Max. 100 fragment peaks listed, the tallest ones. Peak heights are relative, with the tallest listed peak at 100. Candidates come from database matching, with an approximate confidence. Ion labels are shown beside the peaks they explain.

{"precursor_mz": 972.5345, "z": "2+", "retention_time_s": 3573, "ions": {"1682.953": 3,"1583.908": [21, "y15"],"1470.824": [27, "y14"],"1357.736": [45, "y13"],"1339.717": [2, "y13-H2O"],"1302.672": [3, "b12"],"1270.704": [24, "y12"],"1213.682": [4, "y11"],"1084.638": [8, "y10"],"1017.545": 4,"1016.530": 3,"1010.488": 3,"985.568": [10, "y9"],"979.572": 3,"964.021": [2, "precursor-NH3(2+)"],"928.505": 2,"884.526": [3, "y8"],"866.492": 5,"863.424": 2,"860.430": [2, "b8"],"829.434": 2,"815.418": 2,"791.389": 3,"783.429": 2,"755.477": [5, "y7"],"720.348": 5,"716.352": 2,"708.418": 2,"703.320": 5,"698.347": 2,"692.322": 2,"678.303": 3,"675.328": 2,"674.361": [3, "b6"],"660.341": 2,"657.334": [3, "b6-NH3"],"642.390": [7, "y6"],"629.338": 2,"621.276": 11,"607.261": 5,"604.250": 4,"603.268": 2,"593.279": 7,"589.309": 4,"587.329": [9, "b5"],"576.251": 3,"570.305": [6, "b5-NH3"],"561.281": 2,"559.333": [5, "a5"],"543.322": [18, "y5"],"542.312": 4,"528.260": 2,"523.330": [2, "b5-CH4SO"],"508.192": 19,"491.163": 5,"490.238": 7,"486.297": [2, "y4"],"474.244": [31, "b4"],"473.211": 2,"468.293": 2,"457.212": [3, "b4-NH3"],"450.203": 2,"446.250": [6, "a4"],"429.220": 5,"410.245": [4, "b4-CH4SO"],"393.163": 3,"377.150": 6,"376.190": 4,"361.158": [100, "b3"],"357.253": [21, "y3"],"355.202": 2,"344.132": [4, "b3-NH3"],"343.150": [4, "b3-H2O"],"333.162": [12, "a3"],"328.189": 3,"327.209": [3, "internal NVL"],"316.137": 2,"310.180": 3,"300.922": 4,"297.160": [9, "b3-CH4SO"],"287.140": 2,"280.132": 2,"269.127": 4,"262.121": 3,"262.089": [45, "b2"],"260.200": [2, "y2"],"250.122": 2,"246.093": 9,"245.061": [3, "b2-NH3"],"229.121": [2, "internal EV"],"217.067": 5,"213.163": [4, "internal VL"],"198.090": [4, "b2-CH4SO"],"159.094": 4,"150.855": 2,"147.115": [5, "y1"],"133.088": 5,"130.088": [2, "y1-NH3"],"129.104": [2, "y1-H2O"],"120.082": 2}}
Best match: M(ox)NVLLSGEVTELVGEPLK (99%)
Mass error: +13.3 ppm
Share of listed intensity explained: 69%
Bond coverage: 16 of 17
Stretches of unproven order: M1-N2

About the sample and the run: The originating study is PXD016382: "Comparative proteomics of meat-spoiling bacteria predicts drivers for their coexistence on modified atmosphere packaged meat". Sample details: material: bacterial cells; medium: meat simulation medium; time: exponential growth phase. The enzyme used for digestion was trypsin. Acquired on Q Exactive HF-X with HCD.